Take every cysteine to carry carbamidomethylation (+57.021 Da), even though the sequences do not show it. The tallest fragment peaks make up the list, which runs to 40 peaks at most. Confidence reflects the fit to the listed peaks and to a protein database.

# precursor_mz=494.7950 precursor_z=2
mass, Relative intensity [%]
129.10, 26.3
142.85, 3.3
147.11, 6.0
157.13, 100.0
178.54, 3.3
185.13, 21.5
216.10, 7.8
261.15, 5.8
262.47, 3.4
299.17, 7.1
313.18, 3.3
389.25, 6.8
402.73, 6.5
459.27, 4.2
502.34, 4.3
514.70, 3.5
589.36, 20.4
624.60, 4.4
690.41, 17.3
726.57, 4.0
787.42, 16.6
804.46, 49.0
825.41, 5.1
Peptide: AINTSIKNK (prob. 0.99)
Elemental formula: C42H77N13O14 | Calculated monoisotopic mass: 987.5713 Da | Error: +4.2 ppm | Intensity explained: 91% | Protein match: Transient receptor potential cation channel subfamily M member 8 (TRPM8, Q7Z2W7) | Location: 315-323 | Species: Homo sapiens | Order not shown by the fragments: none
Annotated peaks:
* 147.11 = y1
* 261.15 = y2
* 389.25 = y3
* 502.34 = y4
* 589.36 = y5
* 690.41 = y6
* 804.46 = y7
* 402.73 = y7++
* 459.27 = y8++
* 185.13 = b2
* 299.17 = b3
* 129.10 = y1-H2O
* 787.42 = y7-NH3
* 157.13 = a2
* 216.10 = internal NT

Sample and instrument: Sampled organism(s): Homo sapiens. Experimental condition: strain: SUP-B15; material: cells; extract: HLA class I bound peptides (immunoprecipitation); method: Q Exactive. The spectra were recorded with HCD fragmentation.